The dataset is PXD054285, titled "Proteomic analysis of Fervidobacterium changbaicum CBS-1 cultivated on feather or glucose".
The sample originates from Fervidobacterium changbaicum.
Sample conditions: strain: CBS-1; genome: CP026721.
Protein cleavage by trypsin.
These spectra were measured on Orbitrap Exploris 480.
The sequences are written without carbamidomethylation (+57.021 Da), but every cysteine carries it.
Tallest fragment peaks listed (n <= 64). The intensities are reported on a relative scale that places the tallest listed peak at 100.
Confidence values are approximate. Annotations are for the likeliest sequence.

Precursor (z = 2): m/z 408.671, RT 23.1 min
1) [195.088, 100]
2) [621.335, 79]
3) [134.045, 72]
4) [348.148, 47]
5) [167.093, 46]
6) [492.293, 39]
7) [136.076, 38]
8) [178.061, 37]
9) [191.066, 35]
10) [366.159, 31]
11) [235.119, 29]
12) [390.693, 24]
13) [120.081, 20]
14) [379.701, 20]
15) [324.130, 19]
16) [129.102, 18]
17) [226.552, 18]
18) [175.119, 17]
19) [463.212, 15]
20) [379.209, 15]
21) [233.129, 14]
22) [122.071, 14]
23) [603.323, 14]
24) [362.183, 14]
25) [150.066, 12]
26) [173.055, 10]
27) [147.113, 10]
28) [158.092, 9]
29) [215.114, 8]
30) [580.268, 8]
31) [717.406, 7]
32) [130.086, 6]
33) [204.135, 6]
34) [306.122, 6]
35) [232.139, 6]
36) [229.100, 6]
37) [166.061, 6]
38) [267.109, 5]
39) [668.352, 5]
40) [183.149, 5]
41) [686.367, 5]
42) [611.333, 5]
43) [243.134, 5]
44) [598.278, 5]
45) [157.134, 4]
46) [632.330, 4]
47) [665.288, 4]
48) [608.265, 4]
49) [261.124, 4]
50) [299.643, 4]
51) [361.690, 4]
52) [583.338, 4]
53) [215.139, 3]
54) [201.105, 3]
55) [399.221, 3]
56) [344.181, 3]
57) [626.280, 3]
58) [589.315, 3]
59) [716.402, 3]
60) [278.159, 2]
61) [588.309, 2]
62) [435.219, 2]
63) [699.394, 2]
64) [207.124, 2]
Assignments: 134.045 = y1 +D | 191.066 = y2 +G | 235.119 = b2 +HP | 366.159 = b3 +M | 463.212 = b4 +P | 626.280 = b5 +Y | 173.055 = y2-H2O | 348.148 = b3-H2O | 608.265 = b5-H2O | 665.288 = b6-H2O | 207.124 = a2 | 435.219 = a4 | 598.278 = a5 | 136.076 = Imm-Y
Peptide: HPMPYGD [95%]
Calculated mass: 815.3272 Da
Bond coverage: 5 of 6
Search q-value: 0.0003
Species: Fervidobacterium changbaicum
Precursor neutral mass: 815.327 Da
Order not shown by the fragments: H1-P2